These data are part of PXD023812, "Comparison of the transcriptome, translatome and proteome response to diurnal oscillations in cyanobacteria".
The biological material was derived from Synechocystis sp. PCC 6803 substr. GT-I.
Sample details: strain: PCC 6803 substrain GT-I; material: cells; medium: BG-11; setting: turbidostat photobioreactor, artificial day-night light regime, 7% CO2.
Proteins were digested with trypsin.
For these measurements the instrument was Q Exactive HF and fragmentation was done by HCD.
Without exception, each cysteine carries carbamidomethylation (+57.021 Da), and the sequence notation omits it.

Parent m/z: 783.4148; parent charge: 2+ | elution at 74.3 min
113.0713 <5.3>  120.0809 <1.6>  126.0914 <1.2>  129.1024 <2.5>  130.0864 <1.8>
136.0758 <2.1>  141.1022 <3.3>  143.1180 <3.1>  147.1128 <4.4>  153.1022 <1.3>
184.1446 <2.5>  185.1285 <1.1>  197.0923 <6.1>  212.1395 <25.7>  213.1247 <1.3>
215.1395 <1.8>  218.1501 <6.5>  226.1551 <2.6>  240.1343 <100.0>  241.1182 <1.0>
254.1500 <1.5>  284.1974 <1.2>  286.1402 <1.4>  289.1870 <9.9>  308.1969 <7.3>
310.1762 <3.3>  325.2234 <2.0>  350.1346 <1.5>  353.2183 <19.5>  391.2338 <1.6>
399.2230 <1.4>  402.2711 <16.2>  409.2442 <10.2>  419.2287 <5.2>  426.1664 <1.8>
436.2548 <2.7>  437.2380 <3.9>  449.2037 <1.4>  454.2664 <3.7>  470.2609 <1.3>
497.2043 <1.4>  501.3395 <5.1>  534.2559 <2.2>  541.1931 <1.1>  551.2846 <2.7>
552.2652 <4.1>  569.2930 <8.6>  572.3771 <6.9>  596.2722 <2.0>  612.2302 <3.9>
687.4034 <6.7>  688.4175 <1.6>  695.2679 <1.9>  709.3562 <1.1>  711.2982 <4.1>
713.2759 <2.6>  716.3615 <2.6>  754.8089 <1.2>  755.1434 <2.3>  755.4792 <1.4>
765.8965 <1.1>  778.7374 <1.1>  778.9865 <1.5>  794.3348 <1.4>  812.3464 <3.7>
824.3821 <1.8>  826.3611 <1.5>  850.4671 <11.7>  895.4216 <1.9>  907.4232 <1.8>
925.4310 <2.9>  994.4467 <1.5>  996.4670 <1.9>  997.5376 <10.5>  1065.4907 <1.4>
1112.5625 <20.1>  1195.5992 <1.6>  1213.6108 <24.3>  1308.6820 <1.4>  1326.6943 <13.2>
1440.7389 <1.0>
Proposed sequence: (+26.02)-VNLTDFYDAVLAAK (confidence 0.80)
Precursor neutral mass: 1564.815 Da
Assignments: 147.1128 = y1, 218.1501 = y2, 289.1870 = y3, 402.2711 = y4, 501.3395 = y5, 572.3771 = y6, 687.4034 = y7, 850.4671 = y8, 997.5376 = y9, 1112.5625 = y10, 1213.6108 = y11, 1326.6943 = y12, 1440.7389 = y13, 126.0914 = b1, 240.1343 = b2, 353.2183 = b3, 454.2664 = b4, 569.2930 = b5, 716.3615 = b6, 994.4467 = b8, 1065.4907 = b9, 129.1024 = y1-H2O, 130.0864 = y1-NH3, 1195.5992 = y11-H2O, 1308.6820 = y12-H2O, 436.2548 = b4-H2O, 437.2380 = b4-NH3, 551.2846 = b5-H2O, 552.2652 = b5-NH3, 212.1395 = a2, 325.2234 = a3, 185.1285 = LA internal, 215.1395 = LT internal, 284.1974 = AVL internal, 286.1402 = DAV internal, 350.1346 = YDA internal, 399.2230 = DAVL internal, 426.1664 = DFY internal, 449.2037 = YDAV internal, 497.2043 = FYDA internal, 541.1931 = DFYD internal, 120.0809 = F immonium, 136.0758 = Y immonium